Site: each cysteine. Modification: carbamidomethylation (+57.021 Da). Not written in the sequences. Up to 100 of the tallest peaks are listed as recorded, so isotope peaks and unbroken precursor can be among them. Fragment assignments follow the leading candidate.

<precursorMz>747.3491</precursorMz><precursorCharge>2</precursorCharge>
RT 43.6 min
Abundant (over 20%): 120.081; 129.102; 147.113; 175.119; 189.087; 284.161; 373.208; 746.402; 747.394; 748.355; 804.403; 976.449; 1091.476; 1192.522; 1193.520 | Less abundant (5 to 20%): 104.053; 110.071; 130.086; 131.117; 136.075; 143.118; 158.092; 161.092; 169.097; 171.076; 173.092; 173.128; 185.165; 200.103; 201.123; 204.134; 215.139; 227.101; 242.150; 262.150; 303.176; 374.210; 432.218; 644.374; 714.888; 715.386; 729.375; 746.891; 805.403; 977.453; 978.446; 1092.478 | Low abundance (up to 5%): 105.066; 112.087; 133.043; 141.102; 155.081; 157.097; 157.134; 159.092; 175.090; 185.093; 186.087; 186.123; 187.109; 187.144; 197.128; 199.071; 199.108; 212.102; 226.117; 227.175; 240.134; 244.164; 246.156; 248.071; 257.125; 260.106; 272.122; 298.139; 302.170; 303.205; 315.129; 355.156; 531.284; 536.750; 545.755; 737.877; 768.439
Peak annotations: 175.119 = y(1)+; 246.156 = y(2)+; 303.176 = y(3)+; 432.218 = y(4)+; 531.284 = y(5)+; 644.374 = y(6)+; 804.403 = y(7)+; 976.449 = y(9)+; 1091.476 = y(10)+; 1192.522 = y(11)+; 189.087 = b(2)+; 302.170 = b(3)+; 158.092 = y(1)-NH3+; 171.076 = b(2)-H2O+; 284.161 = b(3)-H2O+; 161.092 = a(2)+; 112.087 = R-NH3 immonium; 133.043 = C(cam) immonium; 805.403 = y(7)+ isotope; 977.453 = y(9)+ isotope; 1092.478 = y(10)+ isotope; 1193.520 = y(11)+ isotope
Rank 1: TSITDGDCLVEGAR
Match probability: 99%
Formula: C59H100N18O25S | Theoretical neutral mass: 1492.6828 Da | Precursor error: +0.6 ppm | Backbone bonds with an ion: 11 of 13 | Protein's organism: Phaeocystis antarctica | Neutral mass: 1492.684 Da

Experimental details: Origin (species): Phaeocystis antarctica. The proteins had been digested by trypsin. Run on Q Exactive.